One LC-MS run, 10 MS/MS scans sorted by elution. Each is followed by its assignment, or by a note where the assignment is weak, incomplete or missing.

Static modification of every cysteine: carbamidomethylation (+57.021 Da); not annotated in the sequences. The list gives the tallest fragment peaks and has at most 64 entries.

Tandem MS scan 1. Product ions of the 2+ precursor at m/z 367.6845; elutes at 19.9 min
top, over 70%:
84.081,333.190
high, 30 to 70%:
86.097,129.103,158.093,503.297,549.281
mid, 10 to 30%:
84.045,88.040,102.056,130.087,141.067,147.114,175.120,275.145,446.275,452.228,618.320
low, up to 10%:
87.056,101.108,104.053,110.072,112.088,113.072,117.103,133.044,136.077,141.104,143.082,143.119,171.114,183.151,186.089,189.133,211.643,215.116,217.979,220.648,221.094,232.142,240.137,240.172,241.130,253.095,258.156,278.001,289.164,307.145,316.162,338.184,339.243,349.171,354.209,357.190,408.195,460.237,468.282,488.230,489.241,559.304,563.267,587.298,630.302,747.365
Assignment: NAYPGGR
Estimated probability: 25%
Matched peaks: a1 = 87.056, immonium R-NH3 = 112.088, immonium Y = 136.077, a2 = 158.093, y1 = 175.120, b2 = 186.089, y2-NH3 = 215.116, y2 = 232.142, y5²⁺ = 275.145, y3 = 289.164, y5 = 549.281

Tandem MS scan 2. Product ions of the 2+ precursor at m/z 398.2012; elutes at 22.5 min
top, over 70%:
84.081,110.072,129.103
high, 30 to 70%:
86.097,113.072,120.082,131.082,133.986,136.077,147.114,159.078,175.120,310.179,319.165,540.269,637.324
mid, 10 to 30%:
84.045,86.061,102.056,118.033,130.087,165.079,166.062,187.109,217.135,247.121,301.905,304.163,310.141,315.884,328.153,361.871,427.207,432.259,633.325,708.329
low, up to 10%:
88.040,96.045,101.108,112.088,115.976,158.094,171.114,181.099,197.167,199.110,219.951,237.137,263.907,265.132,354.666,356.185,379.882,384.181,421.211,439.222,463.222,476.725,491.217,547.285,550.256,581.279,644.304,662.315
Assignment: GTPTEYK
Estimated probability: 90%
Chemical formula: C35H54N8O13
Backbone bonds with an ion: 5 of 6
Residues the ladder does not order: G1-T2
Matched peaks: immonium E-H2O = 84.045, immonium K-NH3 = 84.081, immonium K = 101.108, immonium E = 102.056, y1-H2O = 129.103, y1-NH3 = 130.087, a2 = 131.082, immonium Y = 136.077, y1 = 147.114, b2 = 159.078, internal PTE-H2O = 310.141, y2 = 310.179, y5²⁺ = 319.165, internal PTE = 328.153, y3-H2O = 421.211, y3 = 439.222, internal PTEY = 491.217, y4 = 540.269, y5 = 637.324

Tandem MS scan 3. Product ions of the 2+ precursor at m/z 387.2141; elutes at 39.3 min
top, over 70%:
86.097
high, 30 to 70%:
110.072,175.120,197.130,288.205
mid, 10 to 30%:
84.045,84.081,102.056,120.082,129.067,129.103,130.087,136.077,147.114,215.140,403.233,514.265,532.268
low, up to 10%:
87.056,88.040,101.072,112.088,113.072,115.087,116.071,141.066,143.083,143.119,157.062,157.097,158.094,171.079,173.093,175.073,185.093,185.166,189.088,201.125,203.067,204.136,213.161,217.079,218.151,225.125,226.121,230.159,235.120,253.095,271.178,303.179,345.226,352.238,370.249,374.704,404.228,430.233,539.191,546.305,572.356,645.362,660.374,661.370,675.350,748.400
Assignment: no confident match

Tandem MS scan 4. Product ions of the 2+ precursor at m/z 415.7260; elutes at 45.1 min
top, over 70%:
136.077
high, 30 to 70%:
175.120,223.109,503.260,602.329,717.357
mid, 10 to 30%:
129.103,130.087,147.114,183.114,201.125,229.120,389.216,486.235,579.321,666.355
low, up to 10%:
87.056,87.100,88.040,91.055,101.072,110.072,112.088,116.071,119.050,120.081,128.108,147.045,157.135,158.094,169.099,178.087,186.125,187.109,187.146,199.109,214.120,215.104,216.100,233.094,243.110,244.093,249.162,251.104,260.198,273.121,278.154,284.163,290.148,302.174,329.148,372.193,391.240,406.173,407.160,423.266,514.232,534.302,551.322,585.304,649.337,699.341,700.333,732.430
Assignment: LDVNVDR
Estimated probability: 99%
Chemical formula: C34H59N11O13
Backbone bonds with an ion: 6 of 6
Residues the ladder does not order: none
Matched peaks: immonium N = 87.056, immonium D = 88.040, immonium R-NH3 = 112.088, y1-NH3 = 158.094, y1 = 175.120, a2 = 201.125, b2 = 229.120, y2-NH3 = 273.121, y2 = 290.148, internal DVN = 329.148, y3-NH3 = 372.193, y3 = 389.216, y4-NH3 = 486.235, y4 = 503.260, y5-NH3 = 585.304, y5 = 602.329, y6-H2O = 699.341, y6-NH3 = 700.333, y6 = 717.357

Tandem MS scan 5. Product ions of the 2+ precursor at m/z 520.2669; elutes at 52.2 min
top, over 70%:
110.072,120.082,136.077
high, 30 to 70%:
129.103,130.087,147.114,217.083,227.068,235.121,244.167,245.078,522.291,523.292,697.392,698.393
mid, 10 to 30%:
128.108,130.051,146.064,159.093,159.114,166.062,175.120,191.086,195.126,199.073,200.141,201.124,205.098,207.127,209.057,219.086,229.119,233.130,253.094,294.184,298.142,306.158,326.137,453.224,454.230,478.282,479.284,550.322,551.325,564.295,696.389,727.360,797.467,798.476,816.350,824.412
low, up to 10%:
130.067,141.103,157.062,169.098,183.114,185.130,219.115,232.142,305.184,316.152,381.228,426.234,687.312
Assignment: unassigned

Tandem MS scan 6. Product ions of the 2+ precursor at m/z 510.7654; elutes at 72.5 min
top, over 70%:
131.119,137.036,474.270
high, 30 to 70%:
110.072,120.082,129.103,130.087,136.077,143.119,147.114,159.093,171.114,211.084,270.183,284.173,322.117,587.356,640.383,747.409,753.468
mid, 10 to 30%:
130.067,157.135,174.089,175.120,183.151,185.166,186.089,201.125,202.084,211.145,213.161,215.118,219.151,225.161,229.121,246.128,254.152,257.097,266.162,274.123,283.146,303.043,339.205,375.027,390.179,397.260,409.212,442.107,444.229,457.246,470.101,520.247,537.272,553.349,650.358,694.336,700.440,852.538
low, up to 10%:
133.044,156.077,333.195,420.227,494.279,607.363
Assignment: LCPLQFDK
Estimated probability: 90%
Chemical formula: C46H73N11O13S
Backbone bonds with an ion: 5 of 7
Residues the ladder does not order: L1-C2, F6-D7
Matched peaks: immonium F = 120.082, y1-H2O = 129.103, y1-NH3 = 130.087, immonium C(cam) = 133.044, y1 = 147.114, a2 = 246.128, b2 = 274.123, y3 = 409.212, y4-NH3 = 520.247, y4 = 537.272, y5 = 650.358, y6 = 747.409

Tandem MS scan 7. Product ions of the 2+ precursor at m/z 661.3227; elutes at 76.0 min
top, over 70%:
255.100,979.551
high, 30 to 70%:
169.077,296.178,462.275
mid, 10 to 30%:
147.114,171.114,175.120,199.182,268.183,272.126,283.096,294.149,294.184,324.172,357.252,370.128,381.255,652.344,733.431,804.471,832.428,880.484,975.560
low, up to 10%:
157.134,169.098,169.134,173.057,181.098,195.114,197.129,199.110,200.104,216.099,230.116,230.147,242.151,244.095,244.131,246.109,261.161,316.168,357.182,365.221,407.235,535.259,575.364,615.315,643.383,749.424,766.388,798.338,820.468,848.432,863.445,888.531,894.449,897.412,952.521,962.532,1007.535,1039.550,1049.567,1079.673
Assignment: no reliable match

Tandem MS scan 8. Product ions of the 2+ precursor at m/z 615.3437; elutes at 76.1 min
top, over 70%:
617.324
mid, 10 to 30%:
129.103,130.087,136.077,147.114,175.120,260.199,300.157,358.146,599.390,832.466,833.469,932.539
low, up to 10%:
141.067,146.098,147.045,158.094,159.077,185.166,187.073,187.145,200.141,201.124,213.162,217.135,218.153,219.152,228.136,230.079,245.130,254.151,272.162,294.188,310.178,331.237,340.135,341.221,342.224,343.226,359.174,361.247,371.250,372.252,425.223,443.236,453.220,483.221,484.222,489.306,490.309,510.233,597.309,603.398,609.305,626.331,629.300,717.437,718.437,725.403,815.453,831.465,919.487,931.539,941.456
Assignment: unknown

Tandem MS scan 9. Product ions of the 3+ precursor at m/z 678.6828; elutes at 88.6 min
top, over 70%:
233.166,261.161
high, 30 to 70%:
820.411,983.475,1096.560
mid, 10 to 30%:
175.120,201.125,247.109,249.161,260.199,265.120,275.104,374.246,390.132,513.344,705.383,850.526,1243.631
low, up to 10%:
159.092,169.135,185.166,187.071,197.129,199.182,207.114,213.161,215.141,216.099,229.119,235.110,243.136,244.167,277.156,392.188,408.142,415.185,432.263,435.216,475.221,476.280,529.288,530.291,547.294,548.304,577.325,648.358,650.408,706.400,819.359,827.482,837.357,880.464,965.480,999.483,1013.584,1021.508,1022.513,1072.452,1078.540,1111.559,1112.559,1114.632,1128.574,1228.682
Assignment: EYDIEGVNTYSLHPGVIK
Estimated probability: 90%
Chemical formula: C92H140N22O30
Backbone bonds with an ion: 8 of 17
Residues the ladder does not order: E1-D3, I4-V7, S11-L12, P14-V16, I17-K18
Matched peaks: y2 = 260.199, a2 = 265.120, b2-H2O = 275.104, b3-H2O = 390.132, b3 = 408.142, y5 = 513.344, y6 = 650.408, y8 = 850.526, y9 = 1013.584, y10 = 1114.632, y11 = 1228.682

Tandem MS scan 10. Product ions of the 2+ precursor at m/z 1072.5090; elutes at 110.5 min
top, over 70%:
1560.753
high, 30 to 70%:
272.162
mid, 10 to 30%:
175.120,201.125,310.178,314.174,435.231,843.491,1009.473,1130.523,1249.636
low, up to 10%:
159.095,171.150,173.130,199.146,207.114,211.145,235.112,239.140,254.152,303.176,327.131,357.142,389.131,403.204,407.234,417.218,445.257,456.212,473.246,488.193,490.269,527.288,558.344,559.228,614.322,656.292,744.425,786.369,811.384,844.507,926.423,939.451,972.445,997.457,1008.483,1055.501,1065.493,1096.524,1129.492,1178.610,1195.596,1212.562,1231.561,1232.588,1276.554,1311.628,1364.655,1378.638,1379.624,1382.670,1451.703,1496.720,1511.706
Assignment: LPSGDVEAVFSLM[+15.9949]DDEFTR
Estimated probability: 35%
Competing matches: FSIMPGM[+15.9949]HADETPPSAAGRR (15%)
More than one peptide fits the precursor and some of the fragments.
Matched peaks (first sequence): y1 = 175.120, b2 = 211.145, y9 = 1129.492, y10 = 1276.554, y11-CH4SO = 1311.628, y13-CH4SO = 1511.706

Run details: The sample material stems from Bombyx mori. Recorded for this sample: material: whole animal; time: egg, freshly laid (white); stage: egg. enzyme=trypsin. These are HCD spectra acquired on Orbitrap Exploris 480.